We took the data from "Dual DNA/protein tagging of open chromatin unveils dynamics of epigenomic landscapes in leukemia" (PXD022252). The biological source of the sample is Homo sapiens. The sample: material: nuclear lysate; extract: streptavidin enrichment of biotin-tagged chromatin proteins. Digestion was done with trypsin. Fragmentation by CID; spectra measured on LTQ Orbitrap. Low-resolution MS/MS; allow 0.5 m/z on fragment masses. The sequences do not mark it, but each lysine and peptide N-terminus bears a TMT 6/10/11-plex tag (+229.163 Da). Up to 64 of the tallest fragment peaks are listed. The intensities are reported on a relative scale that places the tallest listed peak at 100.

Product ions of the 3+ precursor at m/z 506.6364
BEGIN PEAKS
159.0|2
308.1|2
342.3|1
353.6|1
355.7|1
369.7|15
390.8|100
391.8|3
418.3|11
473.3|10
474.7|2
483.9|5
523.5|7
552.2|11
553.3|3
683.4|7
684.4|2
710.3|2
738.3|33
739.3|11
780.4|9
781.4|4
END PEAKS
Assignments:
mz,ion
473.3,y2+
683.4,y4+
780.4,y5+
390.8,y5++
483.9,y6++
738.3,b4+
369.7,b4++
418.3,b5++
523.5,b7++
552.2,b3+ or y7++
159.0,imm W
684.4,y4+ 13C
739.3,b4+ 13C
781.4,y5+ 13C
Best candidate: GQHWPPLPK
Confidence: near certain
Modifications: only the fixed ones; Formula: C67[13C]8H114N16[15N]2O15; Monoisotopic mass: 1516.8920 Da; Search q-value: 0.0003; Species: Homo sapiens